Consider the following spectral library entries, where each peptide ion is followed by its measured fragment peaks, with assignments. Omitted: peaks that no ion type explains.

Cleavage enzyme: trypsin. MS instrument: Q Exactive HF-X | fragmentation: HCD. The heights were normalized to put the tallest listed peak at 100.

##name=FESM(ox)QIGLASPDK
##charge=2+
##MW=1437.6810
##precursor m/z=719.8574
mz[120.083]=76 imm F
mz[129.104]=45 y1-H2O
mz[130.088]=15 y1-NH3
mz[147.115]=46 y1
mz[249.127]=84 a2
mz[262.142]=8 y2
mz[277.121]=49 b2
mz[359.200]=60 y3
mz[363.137]=22 internal SM(ox)Q
mz[364.155]=14 b3
mz[446.230]=51 y4
mz[517.270]=27 y5
mz[581.796]=7 y11++
mz[639.246]=8 b5
mz[687.377]=100 y7
mz[800.463]=39 y8
mz[911.493]=17 y9-NH3
mz[928.523]=26 y9
mz[1075.554]=8 y10
mz[1098.594]=24 y11-CH4SO
mz[1162.590]=37 y11
END
Posterior probability: 0.99

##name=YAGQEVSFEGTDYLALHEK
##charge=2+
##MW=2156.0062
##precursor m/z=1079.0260
mz[101.072]=14 imm Q
mz[110.073]=10 imm H
mz[120.083]=15 imm F
mz[129.104]=8 y1-H2O
mz[136.078]=38 imm Y
mz[147.114]=9 y1
mz[207.115]=38 a2
mz[235.111]=64 b2
mz[257.128]=28 internal AGQ
mz[258.149]=13 y2-H2O
mz[276.159]=24 y2
mz[292.133]=16 b3
mz[315.134]=54 internal GQE
mz[357.181]=12 internal QEV
mz[364.154]=7 internal SFE
mz[386.171]=35 internal AGQE
mz[392.195]=15 a4
mz[403.167]=11 b4-NH3
mz[413.220]=100 y3
mz[420.193]=48 b4
mz[521.243]=17 a5
mz[526.305]=51 y4
mz[531.223]=15 b5-H2O
mz[549.236]=58 b5
mz[597.343]=60 y5
mz[630.295]=9 b6-H2O
mz[631.281]=15 b6-NH3
mz[648.307]=40 b6
mz[710.431]=17 y6
mz[717.336]=8 b7-H2O
mz[735.346]=7 b7
mz[873.491]=33 y7
mz[882.409]=8 b8
mz[988.520]=15 y8
mz[989.516]=17 y8 iso1
mz[1011.452]=10 b9
mz[1089.568]=10 y9
mz[1129.574]=8 y10-NH3
mz[1146.595]=63 y10
mz[1257.633]=8 y11-H2O
mz[1275.636]=32 y11
mz[1422.701]=33 y12
mz[1509.748]=67 y13
mz[1608.811]=15 y14
mz[1737.845]=7 y15
END
Posterior probability: 0.99

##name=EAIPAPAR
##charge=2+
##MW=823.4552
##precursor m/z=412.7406
mz[102.057]=2 a1
mz[141.104]=6 internal PA-CO
mz[169.099]=8 internal PA
mz[173.094]=11 a2
mz[175.121]=6 y1
mz[183.079]=11 b2-H2O
mz[201.090]=36 b2
mz[256.156]=28 y5++
mz[296.164]=1 b3-H2O
mz[312.700]=1 y6++
mz[314.175]=2 b3
mz[326.186]=6 y3-NH3
mz[343.213]=18 y3
mz[494.278]=2 y5-NH3
mz[511.305]=100 y5
mz[624.393]=3 y6
END
Posterior probability: 0.85